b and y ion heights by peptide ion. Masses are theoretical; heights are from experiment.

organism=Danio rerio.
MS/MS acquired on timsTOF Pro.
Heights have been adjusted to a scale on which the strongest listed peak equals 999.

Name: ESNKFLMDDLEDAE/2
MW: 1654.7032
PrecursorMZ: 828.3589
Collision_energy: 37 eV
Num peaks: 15
334.124 506 y3
459.220 734 b4
463.167 582 y4
576.251 139 y5
606.288 519 b5
691.278 114 y6
719.372 240 b6
806.305 367 y7
850.413 999 b7
937.346 746 y8
965.440 557 b8
1050.430 721 y9
1080.467 569 b9
1437.620 632 b12
1439.636 405 y12

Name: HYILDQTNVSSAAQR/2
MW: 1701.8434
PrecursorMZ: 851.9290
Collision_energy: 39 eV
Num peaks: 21
301.130 350 b2
374.215 267 y3
414.214 999 b3
445.252 140 y4
527.298 229 b4
532.284 229 y5
619.316 700 y6
642.325 286 b5
718.384 305 y7
770.383 191 b6
832.427 153 y8
871.431 57 b7
933.475 64 y9
985.474 140 b8
1061.533 159 y10
1084.542 153 b9
1171.574 344 b10
1176.560 197 y11
1289.644 350 y12
1402.729 325 y13
1565.792 57 y14

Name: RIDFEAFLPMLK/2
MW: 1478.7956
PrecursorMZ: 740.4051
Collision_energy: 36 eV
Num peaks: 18
260.197 112 y2
270.192 118 b2
385.219 393 b3
391.237 195 y3
488.290 999 y4
532.288 204 b4
601.374 384 y5
661.330 316 b5
732.367 411 b6
748.443 136 y6
819.480 136 y7
879.436 505 b7
948.522 30 y8
992.520 618 b8
1089.573 27 b9
1095.591 62 y9
1220.613 230 b10
1333.697 32 b11

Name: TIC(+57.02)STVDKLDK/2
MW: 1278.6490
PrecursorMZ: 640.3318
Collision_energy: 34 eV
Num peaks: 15
215.139 681 b2
262.140 357 y2
375.170 661 b3
375.224 519 y3
462.202 156 b4
503.319 999 y4
563.249 175 b5
618.346 474 y5
717.414 506 y6
777.345 130 b7
818.462 720 y7
905.494 675 y8
1018.524 65 b9
1065.525 545 y9
1133.551 117 b10

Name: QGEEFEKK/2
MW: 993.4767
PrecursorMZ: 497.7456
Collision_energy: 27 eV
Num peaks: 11
275.208 999 y2
315.130 164 b3
404.250 374 y3
444.173 111 b4
551.319 917 y4
591.241 222 b5
680.361 269 y5
720.284 117 b6
809.404 339 y6
848.378 58 b7
866.425 386 y7

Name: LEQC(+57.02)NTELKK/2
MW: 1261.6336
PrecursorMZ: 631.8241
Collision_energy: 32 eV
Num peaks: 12
243.134 546 b2
371.193 687 b3
388.292 359 y3
517.334 999 y4
618.382 421 y5
645.266 343 b5
732.425 406 y6
746.314 406 b6
875.356 406 b7
892.456 656 y7
988.440 297 b8
1020.514 375 y8

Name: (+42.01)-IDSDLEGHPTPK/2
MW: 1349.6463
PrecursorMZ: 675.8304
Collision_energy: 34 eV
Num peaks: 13
244.166 753 y2
271.129 438 b2
345.213 301 y3
358.161 506 b3
442.266 657 y4
473.188 246 b4
579.325 274 y5
636.346 999 y6
765.389 753 y7
878.473 424 y8
993.500 329 y9
1080.532 301 y10
1195.559 315 y11

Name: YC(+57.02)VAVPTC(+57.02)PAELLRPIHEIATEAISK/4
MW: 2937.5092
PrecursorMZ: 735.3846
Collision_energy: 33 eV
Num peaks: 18
234.145 375 y2
324.101 999 b2
347.229 472 y3
418.266 583 y4
423.170 916 b3
494.207 569 b4
549.793 166 y10^2
593.275 611 b5
648.356 264 y6
719.393 250 y7
832.477 250 y8
845.996 624 y15^2
910.517 583 y16^2
961.520 153 y9
994.562 638 y18^2
1125.102 375 y20^2
1173.628 361 y21^2
1223.162 402 y22^2

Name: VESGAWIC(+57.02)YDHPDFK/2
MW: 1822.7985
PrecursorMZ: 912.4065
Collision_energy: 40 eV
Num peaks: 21
229.118 586 b2
294.181 700 y2
316.150 172 b3
373.172 310 b4
409.208 861 y3
444.209 861 b5
506.261 999 y4
630.288 735 b6
643.320 620 y5
743.372 448 b7
758.347 310 y6
903.403 264 b8
921.410 299 y7
1081.441 103 y8
1181.493 161 b10
1194.525 402 y9
1318.552 413 b11
1380.604 264 y10
1451.641 218 y11
1508.663 276 y12
1530.632 207 b13

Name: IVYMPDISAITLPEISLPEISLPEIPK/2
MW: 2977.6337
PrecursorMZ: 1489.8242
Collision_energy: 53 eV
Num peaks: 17
213.160 999 b2
357.250 393 y3
376.223 622 b3
507.264 557 b4
583.345 737 y5
696.429 606 y6
719.343 655 b6
783.461 737 y7
832.427 819 b7
896.545 704 y8
919.459 344 b8
990.496 360 b9
1103.581 426 b10
1122.641 672 y10
1204.628 147 b11
1317.712 639 b12
1322.757 344 y12

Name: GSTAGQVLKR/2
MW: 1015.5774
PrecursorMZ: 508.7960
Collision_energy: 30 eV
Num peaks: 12
246.108 177 b3
303.214 88 y2
317.146 433 b4
374.167 433 b5
416.298 460 y3
515.366 999 y4
601.294 407 b7
643.425 389 y5
700.446 981 y6
771.484 477 y7
842.473 424 b9
872.531 168 y8

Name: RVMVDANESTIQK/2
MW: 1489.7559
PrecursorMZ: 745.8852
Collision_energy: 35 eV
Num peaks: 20
147.113 47 y1
256.177 264 b2
275.171 642 y2
387.217 212 b3
388.255 347 y3
486.286 310 b4
489.303 160 y4
576.335 290 y5
601.313 999 b5
672.350 248 b6
705.378 52 y6
786.393 217 b7
819.421 109 y7
890.458 269 y8
915.435 52 b8
1002.467 166 b9
1005.485 57 y9
1103.515 160 b10
1104.553 176 y10
1216.599 233 b11